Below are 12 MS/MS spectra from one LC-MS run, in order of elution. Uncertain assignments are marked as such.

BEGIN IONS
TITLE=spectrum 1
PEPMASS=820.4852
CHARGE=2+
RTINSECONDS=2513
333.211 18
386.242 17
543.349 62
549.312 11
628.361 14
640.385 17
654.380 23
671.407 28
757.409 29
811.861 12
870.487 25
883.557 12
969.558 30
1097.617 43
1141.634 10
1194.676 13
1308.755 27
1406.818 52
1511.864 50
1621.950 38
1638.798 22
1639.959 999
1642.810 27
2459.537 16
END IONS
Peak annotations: y3 at 333.21; y5 at 543.35; y6 at 671.41; y8 at 883.56; y10 at 1141.63; y13 at 1511.86; b3 at 386.24; b5 at 628.36; b6 at 757.41; b7 at 870.49; b8 at 969.56; b9 at 1097.62; b9++ at 549.31; b10 at 1194.68; b11++ at 654.38; b12 at 1406.82; parent at 1639.96
Candidate sequences:
1. KKELEEIVQPIVSK - 99%

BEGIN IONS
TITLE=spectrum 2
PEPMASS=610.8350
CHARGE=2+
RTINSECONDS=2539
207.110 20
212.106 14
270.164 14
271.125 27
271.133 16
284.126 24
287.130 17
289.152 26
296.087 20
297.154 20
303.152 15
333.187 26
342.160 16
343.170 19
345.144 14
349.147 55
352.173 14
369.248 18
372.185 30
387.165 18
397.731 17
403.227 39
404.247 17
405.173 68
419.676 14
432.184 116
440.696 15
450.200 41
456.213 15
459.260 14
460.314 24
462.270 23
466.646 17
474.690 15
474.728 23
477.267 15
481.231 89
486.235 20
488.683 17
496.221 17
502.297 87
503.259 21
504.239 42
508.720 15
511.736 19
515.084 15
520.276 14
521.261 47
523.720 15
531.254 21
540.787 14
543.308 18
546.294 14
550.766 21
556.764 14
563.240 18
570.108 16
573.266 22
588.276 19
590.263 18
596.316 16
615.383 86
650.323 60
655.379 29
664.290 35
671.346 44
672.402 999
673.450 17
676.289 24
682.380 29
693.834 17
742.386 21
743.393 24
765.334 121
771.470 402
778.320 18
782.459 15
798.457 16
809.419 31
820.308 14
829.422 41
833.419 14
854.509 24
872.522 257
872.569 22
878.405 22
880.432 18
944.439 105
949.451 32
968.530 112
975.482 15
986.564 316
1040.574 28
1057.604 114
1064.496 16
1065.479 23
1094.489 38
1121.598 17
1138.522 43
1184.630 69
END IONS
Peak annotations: y3 at 403.23; y4 at 502.30; y5 at 615.38; y6 at 672.40; y7 at 771.47; y8 at 872.52; y9 at 986.56; y10 at 1057.60; b3 at 349.15; b4 at 450.20; y2-NH3 at 287.13; y6-NH3 at 655.38; y8-H2O at 854.51; y10-NH3 at 1040.57; b4-H2O at 432.18; b5-H2O at 531.25; b6-H2O at 588.28; a2 at 207.11; VGLV internal at 369.25; NTVG internal at 372.19
Candidate sequences:
1. YANTVGLVVER - 99%

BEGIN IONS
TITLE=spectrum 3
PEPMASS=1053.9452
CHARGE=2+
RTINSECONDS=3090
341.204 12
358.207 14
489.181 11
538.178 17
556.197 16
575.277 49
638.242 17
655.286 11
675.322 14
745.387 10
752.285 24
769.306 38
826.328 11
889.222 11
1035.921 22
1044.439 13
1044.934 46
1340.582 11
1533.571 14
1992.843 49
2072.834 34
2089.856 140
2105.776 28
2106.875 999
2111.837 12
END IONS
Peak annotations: y3 at 358.21; y6 at 675.32; y17 at 1992.84; b5 at 556.20; b7 at 769.31; b8 at 826.33; b6-NH3 at 638.24; b7-NH3 at 752.29; parent-H2O++ at 1044.93; parent at 2106.88
Candidate sequences:
1. NPDNDVNGPWC[Carbamidomethyl]YTTDPNK - 90%

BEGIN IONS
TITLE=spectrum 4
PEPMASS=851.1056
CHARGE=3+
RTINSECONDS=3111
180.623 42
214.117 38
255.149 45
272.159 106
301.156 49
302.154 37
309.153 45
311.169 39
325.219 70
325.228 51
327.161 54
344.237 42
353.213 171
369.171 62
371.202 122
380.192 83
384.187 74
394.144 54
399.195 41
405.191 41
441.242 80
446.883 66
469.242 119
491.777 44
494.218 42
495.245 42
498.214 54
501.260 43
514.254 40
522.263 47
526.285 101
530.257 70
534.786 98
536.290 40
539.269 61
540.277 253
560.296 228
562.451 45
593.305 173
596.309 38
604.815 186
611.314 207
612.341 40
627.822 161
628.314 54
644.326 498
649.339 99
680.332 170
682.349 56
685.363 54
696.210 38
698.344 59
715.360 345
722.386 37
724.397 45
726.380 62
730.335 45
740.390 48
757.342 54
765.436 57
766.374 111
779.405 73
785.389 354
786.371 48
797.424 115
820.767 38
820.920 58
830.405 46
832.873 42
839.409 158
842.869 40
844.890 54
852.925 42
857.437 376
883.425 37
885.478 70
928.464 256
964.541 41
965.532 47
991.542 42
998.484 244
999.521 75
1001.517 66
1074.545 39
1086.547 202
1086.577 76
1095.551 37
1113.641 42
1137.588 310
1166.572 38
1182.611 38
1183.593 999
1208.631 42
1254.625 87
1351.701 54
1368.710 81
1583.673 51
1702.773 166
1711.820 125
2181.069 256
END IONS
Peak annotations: y3 at 405.19; y6 at 644.33; y7 at 715.36; y9 at 857.44; y10 at 928.46; y11 at 999.52; y12 at 1086.55; y13 at 1183.59; y14 at 1254.63; y14++ at 627.82; y26 at 2181.07; b3 at 272.16; b7 at 612.34; b9 at 740.39; b17 at 1368.71; y7-NH3 at 698.34; y13-NH3 at 1166.57; b4-H2O at 353.21; b9-H2O at 722.39; b14-H2O at 1137.59; b15-H2O at 1208.63; AAA internal at 214.12; AAAP internal at 311.17; PSGGAV internal at 469.24
Candidate sequences:
1. LASVPSGGAVAASSAAAPSAAAAAPAAEEK - 90%

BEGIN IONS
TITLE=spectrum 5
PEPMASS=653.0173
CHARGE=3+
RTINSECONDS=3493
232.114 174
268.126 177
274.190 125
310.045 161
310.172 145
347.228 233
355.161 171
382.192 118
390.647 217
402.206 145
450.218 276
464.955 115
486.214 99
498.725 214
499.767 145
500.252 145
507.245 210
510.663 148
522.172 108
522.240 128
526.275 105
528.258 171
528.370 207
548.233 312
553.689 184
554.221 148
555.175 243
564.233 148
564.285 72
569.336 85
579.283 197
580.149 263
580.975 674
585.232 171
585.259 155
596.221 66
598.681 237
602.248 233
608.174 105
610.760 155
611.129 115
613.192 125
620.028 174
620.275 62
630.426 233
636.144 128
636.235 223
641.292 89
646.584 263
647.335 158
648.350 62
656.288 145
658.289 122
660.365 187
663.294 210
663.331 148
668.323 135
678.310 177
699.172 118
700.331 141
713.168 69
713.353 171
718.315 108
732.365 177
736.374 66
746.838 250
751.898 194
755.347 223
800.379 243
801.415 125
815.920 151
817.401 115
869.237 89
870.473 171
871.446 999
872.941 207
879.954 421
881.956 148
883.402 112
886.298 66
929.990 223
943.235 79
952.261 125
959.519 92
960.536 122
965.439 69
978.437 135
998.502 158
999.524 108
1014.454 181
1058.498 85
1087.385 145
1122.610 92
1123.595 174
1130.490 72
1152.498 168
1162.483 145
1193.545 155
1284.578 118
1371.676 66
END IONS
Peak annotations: y3 at 347.23; y6 at 630.43; y10 at 1122.61; y14++ at 751.90; y15++ at 815.92; y16++ at 879.95; b7 at 736.37; b9 at 998.50; y16-NH3++ at 871.45; b3-NH3 at 310.17; parent-NH3+++ at 647.34
Candidate sequences:
1. VVQQGSHVYVDDGLISLK - 90%

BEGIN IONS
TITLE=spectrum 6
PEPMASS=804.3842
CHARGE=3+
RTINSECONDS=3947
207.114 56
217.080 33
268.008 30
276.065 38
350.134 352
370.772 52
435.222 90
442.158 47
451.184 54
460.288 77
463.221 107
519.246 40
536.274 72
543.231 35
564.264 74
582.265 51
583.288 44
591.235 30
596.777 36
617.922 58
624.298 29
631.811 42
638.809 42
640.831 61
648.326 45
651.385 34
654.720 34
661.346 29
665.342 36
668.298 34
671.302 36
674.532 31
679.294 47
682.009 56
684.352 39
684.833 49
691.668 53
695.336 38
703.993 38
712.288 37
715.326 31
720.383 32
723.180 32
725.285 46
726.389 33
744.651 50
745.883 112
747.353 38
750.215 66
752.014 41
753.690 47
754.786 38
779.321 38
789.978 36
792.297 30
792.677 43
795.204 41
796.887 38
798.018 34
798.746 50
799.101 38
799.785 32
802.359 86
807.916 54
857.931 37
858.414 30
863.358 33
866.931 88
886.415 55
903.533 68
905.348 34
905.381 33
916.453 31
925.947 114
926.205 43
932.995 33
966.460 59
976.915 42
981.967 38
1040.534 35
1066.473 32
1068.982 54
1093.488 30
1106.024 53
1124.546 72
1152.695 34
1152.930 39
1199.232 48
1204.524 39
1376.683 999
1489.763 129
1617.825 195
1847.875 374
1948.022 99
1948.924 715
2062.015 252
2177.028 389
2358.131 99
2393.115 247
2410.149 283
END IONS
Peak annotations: y4 at 460.29; y8 at 903.53; y12 at 1376.68; y13 at 1489.76; y14 at 1617.83; y15++ at 866.93; y16 at 1847.88; y17 at 1948.92; y18 at 2062.02; y19 at 2177.03; y20++ at 1124.55; b3 at 350.13; b4 at 463.22; b5 at 564.26; b6 at 679.29; y11-NH3++ at 631.81; y15-H2O++ at 857.93; y15-NH3++ at 858.41; y17-NH3++ at 966.46; b8-NH3 at 905.35; a2 at 207.11; a4 at 435.22; a5 at 536.27; TD internal at 217.08
Candidate sequences:
1. YADLTDDQLPSC[Carbamidomethyl]ESLKDTIAR - 99%

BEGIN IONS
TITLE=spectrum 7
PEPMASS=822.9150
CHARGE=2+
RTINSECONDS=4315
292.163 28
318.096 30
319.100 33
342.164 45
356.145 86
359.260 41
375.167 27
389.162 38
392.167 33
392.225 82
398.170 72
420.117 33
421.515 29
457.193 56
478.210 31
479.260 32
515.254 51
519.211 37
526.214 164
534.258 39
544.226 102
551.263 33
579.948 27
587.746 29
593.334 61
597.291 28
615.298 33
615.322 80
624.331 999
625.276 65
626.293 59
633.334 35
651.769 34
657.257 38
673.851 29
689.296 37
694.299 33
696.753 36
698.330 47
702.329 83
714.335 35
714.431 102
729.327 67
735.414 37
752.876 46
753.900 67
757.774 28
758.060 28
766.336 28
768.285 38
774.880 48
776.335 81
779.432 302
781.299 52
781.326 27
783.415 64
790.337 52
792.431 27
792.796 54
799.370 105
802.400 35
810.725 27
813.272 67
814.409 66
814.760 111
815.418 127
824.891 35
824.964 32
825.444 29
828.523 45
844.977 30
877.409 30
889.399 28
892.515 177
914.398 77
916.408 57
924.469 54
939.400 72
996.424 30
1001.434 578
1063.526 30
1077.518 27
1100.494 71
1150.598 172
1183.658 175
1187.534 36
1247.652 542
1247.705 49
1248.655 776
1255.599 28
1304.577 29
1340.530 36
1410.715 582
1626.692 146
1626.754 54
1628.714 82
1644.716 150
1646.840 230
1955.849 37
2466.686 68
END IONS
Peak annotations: y3 at 359.26; y7 at 779.43; y8 at 892.52; y10 at 1150.60; y11 at 1247.65; y11++ at 624.33; y12 at 1410.72; b3 at 398.17; y11-CH4SO at 1183.66; y11-H2O++ at 615.32; PEE internal at 356.15; YPEE internal at 519.21; y11 13C at 1248.66
Candidate sequences:
1. SFYPEEISSM[Oxidation]VLVK - 90%

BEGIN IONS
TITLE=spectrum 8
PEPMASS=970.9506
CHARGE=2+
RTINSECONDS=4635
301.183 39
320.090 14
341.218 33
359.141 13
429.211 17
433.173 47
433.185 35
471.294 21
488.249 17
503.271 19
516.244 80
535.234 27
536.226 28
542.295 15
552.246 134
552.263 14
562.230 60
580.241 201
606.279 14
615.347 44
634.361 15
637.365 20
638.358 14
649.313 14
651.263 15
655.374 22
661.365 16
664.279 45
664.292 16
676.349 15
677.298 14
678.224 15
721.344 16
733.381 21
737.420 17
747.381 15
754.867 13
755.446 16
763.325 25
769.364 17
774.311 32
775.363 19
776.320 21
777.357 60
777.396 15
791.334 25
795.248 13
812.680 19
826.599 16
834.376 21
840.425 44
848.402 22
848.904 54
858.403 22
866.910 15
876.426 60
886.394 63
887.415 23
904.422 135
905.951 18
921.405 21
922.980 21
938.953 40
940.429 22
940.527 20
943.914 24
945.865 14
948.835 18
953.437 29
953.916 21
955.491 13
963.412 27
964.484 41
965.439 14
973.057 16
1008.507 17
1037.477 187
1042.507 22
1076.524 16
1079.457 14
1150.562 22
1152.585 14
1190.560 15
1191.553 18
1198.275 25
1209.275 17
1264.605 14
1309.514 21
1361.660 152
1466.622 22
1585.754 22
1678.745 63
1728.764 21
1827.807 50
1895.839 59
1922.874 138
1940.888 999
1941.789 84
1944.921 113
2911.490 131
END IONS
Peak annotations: y5 at 535.23; y6 at 664.28; y7 at 777.36; y8 at 940.43; y9 at 1037.48; y10 at 1150.56; y11 at 1264.61; y12 at 1361.66; y13++ at 754.87; y16 at 1827.81; b4 at 433.17; b5 at 580.24; b6 at 677.30; b7 at 791.33; b8 at 904.42; b5-CH4SO at 516.24; b5-H2O at 562.23; b7-NH3 at 774.31; b8-CH4SO at 840.43; a5 at 552.25; a8 at 876.43; parent-CH4SO++ at 938.95; parent at 1940.89; GM[Oxidation]D internal at 320.09; NLPY internal at 488.25
Candidate sequences:
1. LGM[Oxidation]DFPNLPYLEDGDTK - 99%

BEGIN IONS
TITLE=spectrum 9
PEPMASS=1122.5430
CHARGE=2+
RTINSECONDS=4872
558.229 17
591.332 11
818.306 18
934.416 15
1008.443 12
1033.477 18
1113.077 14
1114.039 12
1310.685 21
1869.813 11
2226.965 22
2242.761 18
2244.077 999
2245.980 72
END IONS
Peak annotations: y5 at 591.33; y12 at 1310.69; b6 at 558.23; b9 at 934.42; b10 at 1033.48; b8-NH3 at 818.31; parent-NH3++ at 1114.04; parent at 2244.08
Candidate sequences:
1. WGDAGANYVVESTGVFTTIEK - 60%

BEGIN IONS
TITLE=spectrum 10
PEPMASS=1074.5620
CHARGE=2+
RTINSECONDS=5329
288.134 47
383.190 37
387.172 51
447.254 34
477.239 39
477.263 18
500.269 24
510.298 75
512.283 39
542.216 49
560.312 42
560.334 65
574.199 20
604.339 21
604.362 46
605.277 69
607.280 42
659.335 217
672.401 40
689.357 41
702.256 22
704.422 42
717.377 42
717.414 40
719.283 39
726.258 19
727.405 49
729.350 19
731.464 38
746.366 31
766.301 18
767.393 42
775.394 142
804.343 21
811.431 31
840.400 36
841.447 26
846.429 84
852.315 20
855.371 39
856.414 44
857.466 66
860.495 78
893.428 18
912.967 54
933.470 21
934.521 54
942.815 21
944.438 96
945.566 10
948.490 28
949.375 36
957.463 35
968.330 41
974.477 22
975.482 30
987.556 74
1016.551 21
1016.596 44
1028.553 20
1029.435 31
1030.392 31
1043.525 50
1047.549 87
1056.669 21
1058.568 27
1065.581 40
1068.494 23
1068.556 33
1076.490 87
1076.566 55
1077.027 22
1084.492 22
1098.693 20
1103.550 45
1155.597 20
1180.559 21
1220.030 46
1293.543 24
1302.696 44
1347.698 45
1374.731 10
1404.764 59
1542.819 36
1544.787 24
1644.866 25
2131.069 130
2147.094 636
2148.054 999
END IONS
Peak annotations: y5 at 560.31; y7 at 775.39; y8 at 846.43; y9 at 974.48; y14 at 1544.79; b5 at 604.34; b6 at 717.41; b11 at 1302.70; y9-NH3 at 957.46; b9-H2O at 1028.55
Candidate sequences:
1. YLDIVLDTLQQASQAQVDK - 90%

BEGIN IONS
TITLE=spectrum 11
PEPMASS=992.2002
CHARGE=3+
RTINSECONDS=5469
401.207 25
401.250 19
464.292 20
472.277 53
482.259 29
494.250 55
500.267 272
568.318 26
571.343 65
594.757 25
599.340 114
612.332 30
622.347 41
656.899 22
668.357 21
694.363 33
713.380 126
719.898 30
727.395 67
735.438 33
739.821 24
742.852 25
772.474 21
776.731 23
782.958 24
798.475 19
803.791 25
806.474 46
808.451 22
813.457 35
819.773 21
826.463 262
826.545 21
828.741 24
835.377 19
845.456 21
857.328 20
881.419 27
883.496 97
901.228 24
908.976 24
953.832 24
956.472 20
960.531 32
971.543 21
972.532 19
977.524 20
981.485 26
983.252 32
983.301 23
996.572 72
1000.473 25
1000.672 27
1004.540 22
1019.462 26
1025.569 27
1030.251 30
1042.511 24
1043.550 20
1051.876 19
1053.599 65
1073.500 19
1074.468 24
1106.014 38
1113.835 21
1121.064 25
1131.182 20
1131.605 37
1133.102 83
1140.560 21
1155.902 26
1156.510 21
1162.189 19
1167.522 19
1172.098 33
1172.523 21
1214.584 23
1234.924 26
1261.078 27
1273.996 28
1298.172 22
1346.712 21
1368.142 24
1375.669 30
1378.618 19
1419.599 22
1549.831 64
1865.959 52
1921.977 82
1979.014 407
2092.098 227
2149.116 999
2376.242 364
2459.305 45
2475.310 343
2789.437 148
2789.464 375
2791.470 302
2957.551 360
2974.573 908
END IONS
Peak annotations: y5 at 622.35; y6 at 735.44; y7 at 806.47; y10++ at 568.32; y14 at 1549.83; y18 at 1921.98; y19 at 1979.01; y20 at 2092.10; y21 at 2149.12; y22++ at 1131.61; y23 at 2376.24; y24 at 2475.31; b4 at 401.21; b5 at 500.27; b6 at 599.34; b7 at 713.38; b8 at 826.46; b9 at 883.50; b10 at 996.57; b11 at 1053.60; y19-NH3++ at 981.49; b5-H2O at 482.26; b8-H2O at 808.45; a5 at 472.28; a6 at 571.34; a8 at 798.48; parent at 2974.57
Candidate sequences:
1. AITDVVNIGIGGSDLGPLM[Oxidation]VTEALKPYSK - 90%

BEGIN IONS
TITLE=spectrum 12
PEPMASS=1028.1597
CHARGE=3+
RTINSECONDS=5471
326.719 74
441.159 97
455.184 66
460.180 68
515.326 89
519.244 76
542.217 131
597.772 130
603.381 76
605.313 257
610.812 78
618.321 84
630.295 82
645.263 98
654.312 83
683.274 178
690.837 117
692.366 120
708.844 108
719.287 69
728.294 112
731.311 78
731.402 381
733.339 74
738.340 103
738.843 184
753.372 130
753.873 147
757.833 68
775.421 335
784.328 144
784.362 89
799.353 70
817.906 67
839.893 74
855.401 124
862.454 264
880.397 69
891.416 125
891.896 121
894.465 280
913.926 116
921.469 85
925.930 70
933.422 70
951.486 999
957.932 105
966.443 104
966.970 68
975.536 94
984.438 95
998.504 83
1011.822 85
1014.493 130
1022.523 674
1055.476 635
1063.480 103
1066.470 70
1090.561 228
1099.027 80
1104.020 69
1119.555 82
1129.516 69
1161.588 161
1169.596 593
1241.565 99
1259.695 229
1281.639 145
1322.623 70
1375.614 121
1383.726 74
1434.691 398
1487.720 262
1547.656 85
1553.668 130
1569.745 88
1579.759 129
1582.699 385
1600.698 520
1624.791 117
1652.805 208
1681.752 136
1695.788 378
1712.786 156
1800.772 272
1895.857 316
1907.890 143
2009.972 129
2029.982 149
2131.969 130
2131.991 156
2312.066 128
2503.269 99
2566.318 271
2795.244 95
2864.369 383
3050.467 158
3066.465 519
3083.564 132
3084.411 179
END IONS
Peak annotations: y4 at 515.33; y6 at 731.40; y7 at 894.47; y8 at 951.49; y9 at 1022.52; y10 at 1169.60; y12 at 1383.73; y12++ at 692.37; y17++ at 921.47; y18++ at 1014.49; b6 at 683.27; b7 at 784.33; b9 at 984.44; b10 at 1055.48; b11 at 1241.57; b17 at 1800.77; b20 at 2131.97; b26 at 2795.24; y18-H2O at 2009.97; y26-H2O at 2864.37; b9-H2O at 966.44; b15-H2O at 1553.67; b16-H2O at 1681.75; b18-H2O at 1895.86; WSAD internal at 460.18
Candidate sequences:
1. AEPPQC[Carbamidomethyl]TSLAWSADGQTLFAGYTDNLIR - 99%

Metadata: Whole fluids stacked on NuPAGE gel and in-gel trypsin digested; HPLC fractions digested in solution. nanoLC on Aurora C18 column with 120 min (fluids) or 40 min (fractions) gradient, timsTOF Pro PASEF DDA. Digestion protease: trypsin. Analysis was carried out on timsTOF Pro.